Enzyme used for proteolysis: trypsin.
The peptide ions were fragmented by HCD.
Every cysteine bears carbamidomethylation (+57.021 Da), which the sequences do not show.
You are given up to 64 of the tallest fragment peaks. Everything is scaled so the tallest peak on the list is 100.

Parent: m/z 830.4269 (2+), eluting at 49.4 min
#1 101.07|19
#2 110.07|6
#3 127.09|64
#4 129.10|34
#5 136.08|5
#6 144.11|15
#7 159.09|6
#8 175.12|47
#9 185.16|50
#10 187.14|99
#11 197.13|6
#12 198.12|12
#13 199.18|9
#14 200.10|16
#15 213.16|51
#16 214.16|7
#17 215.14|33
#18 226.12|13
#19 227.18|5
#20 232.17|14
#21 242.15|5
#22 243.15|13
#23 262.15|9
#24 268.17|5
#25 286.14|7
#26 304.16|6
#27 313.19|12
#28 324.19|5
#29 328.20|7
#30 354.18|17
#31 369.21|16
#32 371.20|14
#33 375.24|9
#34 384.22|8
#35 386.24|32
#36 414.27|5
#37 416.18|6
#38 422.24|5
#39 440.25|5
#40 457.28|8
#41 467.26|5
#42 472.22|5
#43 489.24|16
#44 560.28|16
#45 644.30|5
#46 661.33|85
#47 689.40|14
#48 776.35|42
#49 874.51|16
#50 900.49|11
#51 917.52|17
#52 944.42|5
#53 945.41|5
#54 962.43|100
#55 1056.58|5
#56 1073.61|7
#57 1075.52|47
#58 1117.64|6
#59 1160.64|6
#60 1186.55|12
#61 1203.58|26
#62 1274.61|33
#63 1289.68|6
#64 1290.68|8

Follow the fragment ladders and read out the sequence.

At charge 2+, a precursor m/z of 830.4269 gives a neutral mass of 1658.839 Da.

The y ions, taken from the C-terminus, build up from water plus a proton (19.018):
y1 175.12: +156.10 = R
y2 304.16: +129.04 = E
y4 489.24: +185.08 = a gap that may be A + N, or G + Q (this step gives no order)
y5 560.28: +71.04 = A
y6 661.33: +101.05 = T
y7 776.35: +115.02 = D
y8 962.43: +186.08 = W
y9 1075.52: +113.09 = L/I
y10 1203.58: +128.06 = Q
y11 1274.61: +71.03 = A
How far from the last y ion to MH+? 385.24 = a gap, left open

b series from the N-terminal end, starting value H+ (1.007):
b(n) 386.24: +385.23 = a gap, left open
b(n) 457.28: +71.04 = A

These steps get as far as (385.23 Da)AQLWDTA(185.08 Da)ER, leaving the gaps open. Each L may be isoleucine.

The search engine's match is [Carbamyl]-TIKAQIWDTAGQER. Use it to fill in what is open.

Gap 385.23 -> [Carbamyl]-TIK (385.233)
Gap 185.08 -> GQ (185.080)
Peptide mass: 1658.838 Da (calculated).

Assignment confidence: 90%
Other candidates: TIK[Carbamyl]AQIWDTAGQER (10%)
Peaks accounted for for the leading candidate: [(101.07, "imm(Q)"), (159.09, "imm(W)"), (175.12, "y1"), (200.10, "internal AQ"), (214.16, "internal QI-CO"), (242.15, "internal QI"), (304.16, "y2"), (313.19, "internal AQI"), (328.20, "internal KAQ"), (369.21, "b3-NH3"), (386.24, "b3"), (440.25, "b4-NH3"), (457.28, "b4"), (472.22, "y4-NH3"), (489.24, "y4"), (560.28, "y5"), (644.30, "y6-NH3"), (661.33, "y6"), (776.35, "y7"), (944.42, "y8-H2O"), (945.41, "y8-NH3"), (962.43, "y8"), (1075.52, "y9"), (1186.55, "y10-NH3"), (1203.58, "y10"), (1274.61, "y11")]